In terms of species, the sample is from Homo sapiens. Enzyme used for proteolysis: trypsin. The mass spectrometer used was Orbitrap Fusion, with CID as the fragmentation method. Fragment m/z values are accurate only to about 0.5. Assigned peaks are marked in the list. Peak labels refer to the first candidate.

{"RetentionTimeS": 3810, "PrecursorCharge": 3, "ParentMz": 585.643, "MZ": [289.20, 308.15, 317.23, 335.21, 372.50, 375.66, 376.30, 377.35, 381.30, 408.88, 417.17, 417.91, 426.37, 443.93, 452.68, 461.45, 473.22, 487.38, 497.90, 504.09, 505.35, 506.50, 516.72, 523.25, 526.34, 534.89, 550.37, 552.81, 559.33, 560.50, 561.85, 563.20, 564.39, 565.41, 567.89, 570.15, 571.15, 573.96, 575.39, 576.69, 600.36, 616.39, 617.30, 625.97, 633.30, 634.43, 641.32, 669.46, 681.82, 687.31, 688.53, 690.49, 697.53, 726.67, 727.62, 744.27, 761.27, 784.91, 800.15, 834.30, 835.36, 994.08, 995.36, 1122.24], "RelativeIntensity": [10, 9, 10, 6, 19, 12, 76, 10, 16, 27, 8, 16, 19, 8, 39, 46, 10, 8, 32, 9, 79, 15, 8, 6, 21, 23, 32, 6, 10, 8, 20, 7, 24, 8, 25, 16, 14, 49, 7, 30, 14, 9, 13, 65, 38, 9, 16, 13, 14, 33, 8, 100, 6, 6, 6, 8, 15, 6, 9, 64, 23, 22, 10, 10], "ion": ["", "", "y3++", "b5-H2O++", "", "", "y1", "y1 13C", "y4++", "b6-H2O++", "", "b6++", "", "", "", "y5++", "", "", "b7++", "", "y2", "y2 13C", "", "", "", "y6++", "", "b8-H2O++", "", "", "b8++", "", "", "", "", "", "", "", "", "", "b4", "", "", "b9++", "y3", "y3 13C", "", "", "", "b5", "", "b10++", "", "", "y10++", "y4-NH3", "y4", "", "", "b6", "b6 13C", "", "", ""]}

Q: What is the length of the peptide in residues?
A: Number of residues: 11.

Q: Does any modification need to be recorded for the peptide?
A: The answer is yes: a TMT 6/10/11-plex tag on the N-terminus, carbamidomethylation on C7 and a TMT 6/10/11-plex tag on K11.

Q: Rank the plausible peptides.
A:
1. (+229.16)-AADLSFC(+57.02)QQEK(+229.16), very strong, 99%